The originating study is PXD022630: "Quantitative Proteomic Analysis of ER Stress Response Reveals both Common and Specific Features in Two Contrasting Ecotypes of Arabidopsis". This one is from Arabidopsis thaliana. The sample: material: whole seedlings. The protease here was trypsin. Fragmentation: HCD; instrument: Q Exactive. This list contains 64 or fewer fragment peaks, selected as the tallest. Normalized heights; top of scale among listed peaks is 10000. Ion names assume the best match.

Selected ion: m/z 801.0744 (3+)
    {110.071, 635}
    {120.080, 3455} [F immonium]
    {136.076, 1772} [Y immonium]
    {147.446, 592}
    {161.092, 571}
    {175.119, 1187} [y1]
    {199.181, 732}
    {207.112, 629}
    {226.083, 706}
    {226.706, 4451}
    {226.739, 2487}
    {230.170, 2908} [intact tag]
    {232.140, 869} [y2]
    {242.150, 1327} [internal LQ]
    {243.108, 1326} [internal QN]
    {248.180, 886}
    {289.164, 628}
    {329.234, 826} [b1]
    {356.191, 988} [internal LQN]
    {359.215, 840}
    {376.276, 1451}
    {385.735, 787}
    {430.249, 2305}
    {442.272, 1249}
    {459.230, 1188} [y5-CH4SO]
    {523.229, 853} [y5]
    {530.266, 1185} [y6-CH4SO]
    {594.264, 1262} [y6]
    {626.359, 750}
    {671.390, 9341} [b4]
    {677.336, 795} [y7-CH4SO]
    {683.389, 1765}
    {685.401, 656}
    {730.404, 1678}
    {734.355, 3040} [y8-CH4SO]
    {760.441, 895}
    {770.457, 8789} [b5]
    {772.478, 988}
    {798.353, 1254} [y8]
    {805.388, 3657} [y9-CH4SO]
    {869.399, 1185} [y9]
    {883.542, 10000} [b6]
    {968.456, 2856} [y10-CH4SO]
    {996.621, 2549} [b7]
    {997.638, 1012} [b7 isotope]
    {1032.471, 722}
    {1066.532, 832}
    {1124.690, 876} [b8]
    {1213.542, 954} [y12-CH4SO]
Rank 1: [TMT6plex]-VLNDVLLQNMYAGFAGSM[Oxidation]GR [very high, 99%]
Mods: a TMT 6/10/11-plex tag on the N-terminus and oxidation on M18 | Precursor error: -5.0 ppm | Matched intensity: 71% | Bonds covered: 12 of 19 | Observed mass: 2400.201 Da | Stretches of unproven order: L2-D4, N9-Y11, G13-F14, G16-M18